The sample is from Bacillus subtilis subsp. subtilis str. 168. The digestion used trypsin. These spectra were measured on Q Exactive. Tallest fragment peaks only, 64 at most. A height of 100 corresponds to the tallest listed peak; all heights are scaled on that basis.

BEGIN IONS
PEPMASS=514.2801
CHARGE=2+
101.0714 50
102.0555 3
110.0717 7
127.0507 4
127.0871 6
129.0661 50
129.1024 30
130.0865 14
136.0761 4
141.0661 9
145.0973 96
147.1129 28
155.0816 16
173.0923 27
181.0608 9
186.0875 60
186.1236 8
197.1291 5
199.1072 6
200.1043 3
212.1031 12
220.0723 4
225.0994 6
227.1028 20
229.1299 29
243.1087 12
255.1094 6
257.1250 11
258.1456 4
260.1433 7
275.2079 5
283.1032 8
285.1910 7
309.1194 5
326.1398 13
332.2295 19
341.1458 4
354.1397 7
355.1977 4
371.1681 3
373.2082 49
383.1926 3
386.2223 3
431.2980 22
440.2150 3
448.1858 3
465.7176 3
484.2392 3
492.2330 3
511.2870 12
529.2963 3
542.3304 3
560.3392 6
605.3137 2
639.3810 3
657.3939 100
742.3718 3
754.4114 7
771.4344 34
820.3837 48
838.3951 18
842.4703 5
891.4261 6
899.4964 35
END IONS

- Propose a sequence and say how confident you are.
  GAGANPEVGKK (very high, 99%)

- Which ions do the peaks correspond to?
  a2 101.0714, immonium E 102.0555, b2 129.0661, y1-H2O 129.1024, y1-NH3 130.0865, y1 147.1129, b3 186.0875, internal GK 186.1236, internal PE-CO 199.1072, internal AGA 200.1043, internal NP 212.1031, internal PE 227.1028, a4 229.1299, internal GAN 243.1087, b4 257.1250, y2 275.2079, internal VGK 285.1910, y3 332.2295, internal NPE 341.1458, b5-NH3 354.1397, b5 371.1681, internal PEVG 383.1926, y7 2+ 386.2223, y4 431.2980, internal NPEV 440.2150, internal PEVGK 511.2870, y5-H2O 542.3304, y5 560.3392, y6-H2O 639.3810, y6 657.3939, y7-NH3 754.4114, y7 771.4344, y8 842.4703, y9 899.4964

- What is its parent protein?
  Cell division protein FtsZ (ftsZ, P17865), residues 70 to 80.

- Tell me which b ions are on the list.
  b2, b3, b4 and b5.